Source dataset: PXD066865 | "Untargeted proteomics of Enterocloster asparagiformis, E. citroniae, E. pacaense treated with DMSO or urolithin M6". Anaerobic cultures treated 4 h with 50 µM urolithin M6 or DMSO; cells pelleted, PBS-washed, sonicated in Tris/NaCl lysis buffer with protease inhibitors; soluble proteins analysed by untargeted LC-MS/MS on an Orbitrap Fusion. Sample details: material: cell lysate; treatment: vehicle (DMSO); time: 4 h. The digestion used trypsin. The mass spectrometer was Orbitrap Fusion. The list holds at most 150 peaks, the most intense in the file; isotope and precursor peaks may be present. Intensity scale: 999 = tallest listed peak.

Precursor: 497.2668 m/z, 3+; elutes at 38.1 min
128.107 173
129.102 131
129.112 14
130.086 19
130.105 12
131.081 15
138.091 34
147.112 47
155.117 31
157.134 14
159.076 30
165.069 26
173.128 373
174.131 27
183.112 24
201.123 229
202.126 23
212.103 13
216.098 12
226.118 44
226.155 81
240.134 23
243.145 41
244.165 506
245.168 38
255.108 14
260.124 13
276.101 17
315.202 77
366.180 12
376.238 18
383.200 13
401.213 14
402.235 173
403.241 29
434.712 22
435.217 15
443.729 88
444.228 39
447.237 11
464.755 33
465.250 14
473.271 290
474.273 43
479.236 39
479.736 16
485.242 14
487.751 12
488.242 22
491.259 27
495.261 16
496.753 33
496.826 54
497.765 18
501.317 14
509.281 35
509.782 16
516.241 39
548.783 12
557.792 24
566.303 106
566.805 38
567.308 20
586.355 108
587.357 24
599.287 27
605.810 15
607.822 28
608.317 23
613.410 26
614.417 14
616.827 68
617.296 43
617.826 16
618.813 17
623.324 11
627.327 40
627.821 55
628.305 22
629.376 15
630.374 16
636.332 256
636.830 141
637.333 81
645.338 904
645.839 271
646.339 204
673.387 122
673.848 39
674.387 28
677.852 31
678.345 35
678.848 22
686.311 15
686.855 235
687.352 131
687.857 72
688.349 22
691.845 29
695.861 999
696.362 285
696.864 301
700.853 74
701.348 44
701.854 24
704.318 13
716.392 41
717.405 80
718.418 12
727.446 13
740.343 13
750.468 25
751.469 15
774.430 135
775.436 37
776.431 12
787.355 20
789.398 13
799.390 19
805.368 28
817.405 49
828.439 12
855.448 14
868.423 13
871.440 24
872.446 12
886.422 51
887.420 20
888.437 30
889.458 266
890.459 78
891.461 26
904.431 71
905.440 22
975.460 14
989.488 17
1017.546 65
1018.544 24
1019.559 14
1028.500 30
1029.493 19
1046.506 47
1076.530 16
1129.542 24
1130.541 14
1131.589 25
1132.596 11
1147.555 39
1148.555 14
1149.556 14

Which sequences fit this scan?
VTGTNKDTSLASAPK (99%)

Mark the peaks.
mz,ion
147.112,y1
244.165,y2
315.202,y3
402.235,y4
473.271,y5
586.355,y6
673.387,y7
774.430,y8
889.458,y9
1017.546,y10
509.281,y10++
1131.589,y11
566.303,y11++
616.827,y12++
645.338,y13++
695.861,y14++
201.123,b2
817.405,b8
904.431,b9
129.102,y1-H2O
130.086,y1-NH3
226.155,y2-H2O
557.792,y11-NH3++
607.822,y12-H2O++
608.317,y12-NH3++
636.332,y13-H2O++
686.855,y14-H2O++
183.112,b2-H2O
240.134,b3-H2O
799.390,b8-H2O
886.422,b9-H2O
173.128,a2
491.259,parent-H2O+++
131.081,int(TG-CO)
159.076,int(TG)
216.098,int(TN)
243.145,int(NK)
260.124,int(TGT)
401.213,int(GTNK)
130.105,y1-H2O iso1
174.131,a2 iso1
202.126,b2 iso1
245.168,y2 iso1
403.241,y4 iso1
474.273,y5 iso1
509.782,y10++ iso1
566.805,y11++ iso1
567.308,y11++ iso2
587.357,y6 iso1
636.830,y13-H2O++ iso1
637.333,y13-H2O++ iso2
645.839,y13++ iso1
646.339,y13++ iso2
674.387,y7 iso1
687.352,y14-H2O++ iso1
687.857,y14-H2O++ iso2
696.362,y14++ iso1
696.864,y14++ iso2
775.436,y8 iso1
887.420,b9-H2O iso1
890.459,y9 iso1
891.461,y9 iso2
905.440,b9 iso1
1018.544,y10 iso1
1132.596,y11 iso1

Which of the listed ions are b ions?
b2, b8 and b9.

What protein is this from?
Protein translocase subunit SecA (secA, A0A3E2V460, Enterocloster citroniae), residues 814 to 828 (shared; other genes: 1).

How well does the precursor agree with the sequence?
The theoretical value, m/z 497.2667, yields a relative error of +0.1 ppm.

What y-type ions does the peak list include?
y1, y2, y3, y4, y5, y6, y7, y8, y9, y10, y11, y12, y13 and y14.